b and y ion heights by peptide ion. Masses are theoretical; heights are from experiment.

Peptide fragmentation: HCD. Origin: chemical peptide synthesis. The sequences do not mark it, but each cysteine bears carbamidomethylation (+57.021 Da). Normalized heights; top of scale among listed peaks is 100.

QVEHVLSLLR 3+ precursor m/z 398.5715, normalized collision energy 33
(175.12;33) [y1]
(201.15;1) [y3++]
(288.20;30) [y2]
(357.18;1) [b3]
(401.29;23) [y3]
(419.27;9) [y7++]
(488.32;100) [y4]
(494.24;5) [b4]
(593.30;1) [b5]
(601.40;64) [y5]
(700.47;24) [y6]
(837.53;2) [y7]

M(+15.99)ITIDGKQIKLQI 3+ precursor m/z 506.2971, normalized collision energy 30
(132.10;55) [y1]
(260.16;10) [y2]
(261.13;43) [b2]
(362.17;16) [b3]
(464.30;55) [y8++]
(501.34;12) [y4]
(521.82;20) [y9++]
(578.36;25) [y10++]
(614.42;16) [y5]
(628.88;100) [y11++]
(693.39;11) [b12++]
(742.48;25) [y6]
(1042.63;11) [y9]

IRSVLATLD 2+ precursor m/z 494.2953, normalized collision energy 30
(134.04;10) [y1]
(247.13;33) [y2]
(270.19;1) [b2]
(285.19;1) [b5++]
(320.71;2) [b6++]
(348.18;3) [y3]
(371.23;7) [b7++]
(456.29;6) [b4]
(569.38;20) [b5]
(640.41;37) [b6]
(741.46;100) [b7]
(854.55;8) [b8]